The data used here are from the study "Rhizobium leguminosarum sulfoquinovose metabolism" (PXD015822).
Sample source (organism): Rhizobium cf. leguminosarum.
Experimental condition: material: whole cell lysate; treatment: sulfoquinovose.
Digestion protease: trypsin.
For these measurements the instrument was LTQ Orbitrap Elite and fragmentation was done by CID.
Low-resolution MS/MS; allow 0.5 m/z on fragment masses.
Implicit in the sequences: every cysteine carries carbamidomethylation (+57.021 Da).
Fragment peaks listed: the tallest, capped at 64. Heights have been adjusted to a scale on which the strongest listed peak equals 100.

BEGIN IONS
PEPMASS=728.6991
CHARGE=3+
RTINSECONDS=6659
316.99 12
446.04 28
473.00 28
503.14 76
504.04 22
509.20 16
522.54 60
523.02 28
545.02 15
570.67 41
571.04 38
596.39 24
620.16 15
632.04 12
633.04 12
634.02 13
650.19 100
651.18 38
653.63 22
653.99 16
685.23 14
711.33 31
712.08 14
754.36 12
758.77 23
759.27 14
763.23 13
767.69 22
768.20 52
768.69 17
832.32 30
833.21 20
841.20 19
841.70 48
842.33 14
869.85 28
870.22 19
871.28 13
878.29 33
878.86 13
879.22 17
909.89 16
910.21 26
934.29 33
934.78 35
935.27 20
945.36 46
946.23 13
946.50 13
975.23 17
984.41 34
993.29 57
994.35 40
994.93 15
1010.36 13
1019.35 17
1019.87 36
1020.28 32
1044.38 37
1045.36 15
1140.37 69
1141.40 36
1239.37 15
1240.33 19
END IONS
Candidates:
* AKDDPSAFLVFDDIFGEVAK	confident, 99%
Mods: none
Chemical formula: C101H150N22O32
Theoretical neutral mass: 2183.0787 Da
Backbone bonds with an ion: 11 of 19
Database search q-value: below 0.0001
Residues the ladder does not order: A1-A7, F8-L9, V18-A19
Peak labels: 316.99: y3, 446.04: y4, 473.00: b9^2, 503.14: y5, 504.04: y5 iso1, 522.54: b10^2, 570.67: y10^2, 596.39: b11^2, 620.16: y11^2, 650.19: y6, 651.18: y6 iso1, 653.63: b12^2, 685.23: b7, 711.33: b13^2, 758.77: b14-H2O^2, 763.23: y7, 768.20: b14^2, 832.32: b8 or b15-H2O^2, 841.70: b15^2, 869.85: b16^2, 878.29: y8, 934.78: b17^2, 945.36: b9, 946.23: b9 iso1, 993.29: y9, 994.35: y9 iso1, 1010.36: b19-H2O^2, 1019.87: b19^2, 1044.38: b10, 1045.36: b10 iso1, 1140.37: y10, 1141.40: y10 iso1, 1239.37: y11